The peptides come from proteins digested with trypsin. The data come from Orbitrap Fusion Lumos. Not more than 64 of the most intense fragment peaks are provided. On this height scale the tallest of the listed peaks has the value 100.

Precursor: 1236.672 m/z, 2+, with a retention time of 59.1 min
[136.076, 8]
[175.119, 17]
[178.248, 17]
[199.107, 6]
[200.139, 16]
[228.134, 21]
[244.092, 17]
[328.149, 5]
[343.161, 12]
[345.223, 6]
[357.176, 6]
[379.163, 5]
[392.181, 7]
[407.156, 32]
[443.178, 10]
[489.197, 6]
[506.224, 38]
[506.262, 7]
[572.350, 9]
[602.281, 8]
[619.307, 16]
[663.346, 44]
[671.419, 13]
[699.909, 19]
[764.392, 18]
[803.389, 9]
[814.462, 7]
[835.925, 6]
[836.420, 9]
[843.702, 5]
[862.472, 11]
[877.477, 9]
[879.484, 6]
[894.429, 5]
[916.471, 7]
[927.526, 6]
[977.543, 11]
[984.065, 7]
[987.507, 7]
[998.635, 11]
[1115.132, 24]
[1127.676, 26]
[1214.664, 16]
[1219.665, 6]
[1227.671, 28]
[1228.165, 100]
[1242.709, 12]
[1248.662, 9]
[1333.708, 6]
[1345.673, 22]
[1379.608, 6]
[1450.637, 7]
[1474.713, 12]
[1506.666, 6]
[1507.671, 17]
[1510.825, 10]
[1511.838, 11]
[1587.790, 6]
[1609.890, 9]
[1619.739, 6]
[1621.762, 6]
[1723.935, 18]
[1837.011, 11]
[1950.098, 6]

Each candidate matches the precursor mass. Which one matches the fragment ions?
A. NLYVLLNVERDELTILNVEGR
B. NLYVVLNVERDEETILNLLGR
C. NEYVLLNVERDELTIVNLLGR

(C)

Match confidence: 0.99
Peaks accounted for: 136.08 (imm Y), 175.12 (y(1)), 200.14 (int. LN-CO), 228.13 (int. LN), 244.09 (b(2)), 343.16 (int. NVE), 345.22 (y(3)), 379.16 (a(3)), 392.18 (int. EYV), 407.16 (b(3)), 489.20 (b(4)-NH3), 506.22 (b(4)), 572.35 (y(5)), 602.28 (b(5)-NH3), 619.31 (b(5)), 671.42 (y(6)), 699.91 (y(12) 2+), 835.93 (b(14)-H2O 2+), 836.42 (b(14)-NH3 2+), 862.47 (y(15)-NH3 2+), 927.53 (y(16) 2+), 984.07 (y(17) 2+), 998.64 (y(9)), 1115.13 (y(19) 2+), 1127.68 (y(10)), 1227.67 (precursor-H2O 2+), 1228.17 (precursor-NH3 2+), 1242.71 (y(11)), 1345.67 (b(11)), 1474.71 (b(12)), 1510.83 (y(13)-NH3), 1511.84 (y(13)-NH3 iso1), 1587.79 (b(13)), 1609.89 (y(14)-NH3), 1723.94 (y(15)-NH3), 1837.01 (y(16)-NH3), 1950.10 (y(17)-NH3)